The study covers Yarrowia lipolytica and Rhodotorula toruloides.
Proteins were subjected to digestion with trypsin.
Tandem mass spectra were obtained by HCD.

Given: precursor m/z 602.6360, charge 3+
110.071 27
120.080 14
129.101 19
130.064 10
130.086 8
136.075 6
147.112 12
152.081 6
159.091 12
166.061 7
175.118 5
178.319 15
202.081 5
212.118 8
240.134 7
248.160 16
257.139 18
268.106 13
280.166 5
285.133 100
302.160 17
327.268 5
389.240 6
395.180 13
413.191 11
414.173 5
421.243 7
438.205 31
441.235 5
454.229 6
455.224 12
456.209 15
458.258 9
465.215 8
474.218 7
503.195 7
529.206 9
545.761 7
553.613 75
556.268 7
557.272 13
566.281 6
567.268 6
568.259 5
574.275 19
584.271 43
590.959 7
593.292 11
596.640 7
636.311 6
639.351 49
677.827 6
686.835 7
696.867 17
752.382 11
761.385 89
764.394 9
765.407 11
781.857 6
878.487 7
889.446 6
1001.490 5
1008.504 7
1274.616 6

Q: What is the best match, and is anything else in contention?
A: FHEDLRPGYVGTWTK - 99%

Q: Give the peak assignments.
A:
110.07	imm(H)
120.08	imm(F)
129.10	y1-H2O
130.09	y1-NH3
136.08	imm(Y)
147.11	y1
159.09	imm(W)
248.16	y2
257.14	a2
285.13	b2
414.17	b3
529.21	b4
553.61	y14+++
596.64	prec-H2O+++
636.31	b11++
639.35	y11++
677.83	b12-H2O++
686.84	b12++
696.87	y12++
752.38	y13-H2O++
761.39	y13++
1008.50	y9